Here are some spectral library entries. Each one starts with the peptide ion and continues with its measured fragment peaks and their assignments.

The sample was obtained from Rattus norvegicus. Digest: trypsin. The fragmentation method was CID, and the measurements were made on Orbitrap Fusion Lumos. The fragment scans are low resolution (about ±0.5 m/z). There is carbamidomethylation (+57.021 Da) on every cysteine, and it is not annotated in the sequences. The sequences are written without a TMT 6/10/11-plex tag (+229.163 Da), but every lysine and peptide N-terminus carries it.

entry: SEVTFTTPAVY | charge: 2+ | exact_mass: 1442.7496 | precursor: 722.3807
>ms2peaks
268.2: I = 30
281.1: I = 15
449.2: I = 133 [y4]
470.3: I = 12
489.4: I = 35
498.2: I = 32
526.7: I = 12
539.0: I = 25
539.8: I = 42
543.5: I = 13
544.4: I = 22
545.3: I = 12
546.9: I = 13
550.3: I = 26 [y5]
582.3: I = 141
613.6: I = 17
614.5: I = 25
617.8: I = 29
620.4: I = 18
621.3: I = 56
623.0: I = 37
625.4: I = 12
631.8: I = 1000
632.5: I = 60
640.3: I = 22
646.3: I = 19
651.3: I = 17
669.6: I = 18
671.4: I = 13
672.5: I = 12
677.4: I = 14
678.4: I = 111
679.6: I = 20
680.4: I = 32
682.6: I = 16
689.1: I = 24
690.1: I = 13
691.4: I = 38
692.3: I = 13
694.4: I = 36
701.2: I = 17
704.4: I = 104
706.5: I = 13
710.4: I = 26
711.4: I = 17
712.4: I = 12
713.4: I = 78 [parent-H2O^2]
783.5: I = 13
784.7: I = 15
793.5: I = 49 [b5]
803.7: I = 16
806.4: I = 13
807.3: I = 12
894.5: I = 56 [b6]
895.5: I = 13 [b6 isotope]
995.5: I = 368 [b7]
996.8: I = 12
1033.1: I = 23
1077.5: I = 16
1078.5: I = 27
1079.5: I = 12
1086.7: I = 15
1087.6: I = 16
1163.6: I = 42 [b9]
Assignment confidence: 99%

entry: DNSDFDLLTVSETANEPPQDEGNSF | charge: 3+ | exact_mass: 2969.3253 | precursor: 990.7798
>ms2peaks
438.3: I = 183
503.2: I = 69
567.3: I = 197
575.4: I = 73 [b8^2]
614.2: I = 151
615.2: I = 86
616.9: I = 250
626.0: I = 89 [b9^2]
632.3: I = 429
633.2: I = 114
661.3: I = 79 [b4]
666.5: I = 646
668.1: I = 94
675.6: I = 127 [b10^2]
710.0: I = 86
719.0: I = 87 [b11^2]
731.3: I = 96
738.3: I = 180
774.5: I = 97 [b12-H2O^2]
807.3: I = 89
808.4: I = 99 [b5]
825.3: I = 528 [b13-H2O^2]
826.4: I = 117
832.4: I = 254
833.7: I = 197
834.4: I = 103 [b13^2]
860.7: I = 733 [b14-H2O^2]
893.3: I = 137 [y8]
923.4: I = 275 [b6]
924.4: I = 131 [b6 isotope]
930.2: I = 253
936.1: I = 118
945.5: I = 98
954.4: I = 135
955.4: I = 103
972.6: I = 428
973.5: I = 694 [y9-NH3]
974.4: I = 151 [y9-NH3 isotope]
979.3: I = 205
1036.5: I = 259 [b7]
1037.5: I = 112 [b7 isotope]
1119.5: I = 130 [y10]
1149.6: I = 747 [b8]
1150.6: I = 252 [b8 isotope]
1151.9: I = 89
1198.5: I = 107
1199.6: I = 70
1232.7: I = 131 [b9-H2O]
1233.6: I = 204 [y11]
1234.5: I = 85 [y11 isotope]
1250.7: I = 216 [b9]
1251.7: I = 96 [b9 isotope]
1265.5: I = 85
1274.4: I = 142 [b21^2]
1305.7: I = 68
1331.7: I = 385 [b10-H2O]
1332.7: I = 188
1349.7: I = 1000 [b10]
1350.7: I = 533 [b10 isotope]
1351.6: I = 68
1436.8: I = 105 [b11]
1565.8: I = 110 [b12]
1980.9: I = 78 [b16]
1982.0: I = 86 [b16 isotope]
Assignment confidence: 99%

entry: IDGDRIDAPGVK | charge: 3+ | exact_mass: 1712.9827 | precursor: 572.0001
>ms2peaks
230.2: I = 37
315.2: I = 49
322.2: I = 38
343.2: I = 18
376.2: I = 45 [y1]
385.1: I = 19
386.3: I = 12
393.8: I = 67 [b5^2]
450.3: I = 10
457.5: I = 21
458.3: I = 156 [b2 or y2-NH3]
459.4: I = 34
471.8: I = 30
473.0: I = 12
475.3: I = 19
478.3: I = 11
499.0: I = 17
507.9: I = 1000 [b7^2]
508.8: I = 24
521.9: I = 11
529.4: I = 13
532.3: I = 51 [y3]
533.3: I = 19 [y3 isotope]
534.5: I = 24
536.1: I = 20
539.9: I = 52
542.0: I = 16
542.7: I = 109 [y8^2]
543.4: I = 232 [b8^2]
544.4: I = 18
547.4: I = 12
554.1: I = 30
556.1: I = 12
557.2: I = 29
557.9: I = 13
560.1: I = 16
562.8: I = 47
563.5: I = 14
565.9: I = 50
620.4: I = 42
628.7: I = 180 [y10^2]
629.4: I = 277 [y4]
630.3: I = 123
669.8: I = 20
678.9: I = 18
682.5: I = 11
686.5: I = 44 [y11^2]
699.4: I = 27
700.4: I = 362 [y5]
701.4: I = 76 [y5 isotope]
743.0: I = 43
757.3: I = 15
769.5: I = 56
770.3: I = 27
778.7: I = 422
780.2: I = 25
815.4: I = 17 [y6]
821.4: I = 41
822.2: I = 13
856.4: I = 17
928.6: I = 22 [y7]
997.5: I = 16
1014.5: I = 17 [b7]
1068.5: I = 13
Assignment confidence: 99%